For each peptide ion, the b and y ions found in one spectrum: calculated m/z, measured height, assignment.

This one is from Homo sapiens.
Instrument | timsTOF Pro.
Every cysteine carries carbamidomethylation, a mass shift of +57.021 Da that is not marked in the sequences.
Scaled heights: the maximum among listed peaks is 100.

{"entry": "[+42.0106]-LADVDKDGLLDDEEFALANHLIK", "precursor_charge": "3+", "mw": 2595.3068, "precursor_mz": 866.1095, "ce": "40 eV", "mz": [227.139,260.197,342.166,373.281,510.340,513.808,541.790,556.261,599.304,624.383,695.420,700.364,721.338,785.860,808.504,879.541,956.986,1021.034,1026.609,1078.547,1128.081,1155.652,1185.595,1221.113], "ab": [12,71,82,42,28,88,90,43,75,36,40,39,42,66,11,100,28,89,11,44,71,33,63,67], "ann": ["b2","y2","b3","y3","y4","y9²⁺","b10²⁺","b5","b11²⁺","y5","y6","y12²⁺","b13²⁺","b14²⁺","y7","y8","y17²⁺","y18²⁺","y9","y19²⁺","y20²⁺","y10","y21²⁺","y22²⁺"]}

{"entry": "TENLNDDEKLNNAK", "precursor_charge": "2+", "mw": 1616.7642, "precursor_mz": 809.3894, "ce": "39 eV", "mz": [218.150,231.098,332.193,345.140,446.236,458.225,559.320,572.267,687.294,687.415,802.321,816.457,931.484,1046.511,1059.459,1160.554,1172.543,1273.638,1387.681,1471.666], "ab": [5,38,27,66,60,36,100,20,44,18,23,54,20,5,12,32,18,6,9,11], "ann": ["y2","b2","y3","b3","y4","b4","y5","b5","b6","y6","b7","y7","y8","y9","b9","y10","b10","y11","y12","b13"]}

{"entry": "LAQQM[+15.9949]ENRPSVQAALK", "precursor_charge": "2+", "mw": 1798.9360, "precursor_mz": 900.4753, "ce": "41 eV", "mz": [260.197,313.187,331.234,402.271,441.246,530.330,588.281,629.398,717.324,813.483,831.367,987.468,1083.627,1171.552,1540.754], "ab": [94,66,91,29,60,66,54,100,82,85,33,49,15,29,41], "ann": ["y2","b3","y3","y4","b4","y5","b5","y6","b6","y8","b7","b8","y10","b10","b14"]}

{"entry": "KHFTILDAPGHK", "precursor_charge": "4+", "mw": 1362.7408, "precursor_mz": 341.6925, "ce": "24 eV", "mz": [219.627,255.145,266.161,284.172,341.193,369.201,413.230,438.246,509.283,514.277,624.310,627.361,737.394,855.472], "ab": [84,53,75,68,95,43,11,100,82,48,49,62,55,26], "ann": ["y4²⁺","y5²⁺","b2","y2","y3","y7²⁺","b3","y4","y5","b4","y6","b5","y7","b7"]}

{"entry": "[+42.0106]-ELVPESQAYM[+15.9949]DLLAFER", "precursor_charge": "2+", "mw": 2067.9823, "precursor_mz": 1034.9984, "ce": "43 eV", "mz": [285.145,384.213,451.230,481.266,522.267,610.308,635.351,697.340,748.435,825.399,863.462,896.436,1010.498,1059.499,1206.535,1321.562], "ab": [100,49,33,30,56,37,43,26,33,39,16,20,37,7,20,14], "ann": ["b2","b3","y3","b4","y4","b5","y5","b6","y6","b7","y7","b8","y8","b9","b10","b11"]}

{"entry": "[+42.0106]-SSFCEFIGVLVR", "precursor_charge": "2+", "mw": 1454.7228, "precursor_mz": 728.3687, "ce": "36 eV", "mz": [274.187,364.150,387.271,486.340,524.181,543.361,653.224,656.445,800.292,803.514,913.376,932.556,1092.587,1239.655], "ab": [55,57,46,31,11,100,39,75,53,48,36,71,61,10], "ann": ["y2","b3","y3","y4","b4","y5","b5","y6","b6","y7","b7","y8","y9","y10"]}

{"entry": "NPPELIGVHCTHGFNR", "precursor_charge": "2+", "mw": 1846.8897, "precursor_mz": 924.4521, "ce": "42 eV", "mz": [309.156,438.198,493.252,551.282,630.311,664.366,721.388,731.358,820.456,891.389,1028.448,1117.546,1127.516,1184.538,1636.801], "ab": [63,63,80,68,70,62,37,37,65,91,68,55,59,100,50], "ann": ["b3","b4","y4","b5","y5","b6","b7","y6","b8","y7","y8","b10","y9","y10","y14"]}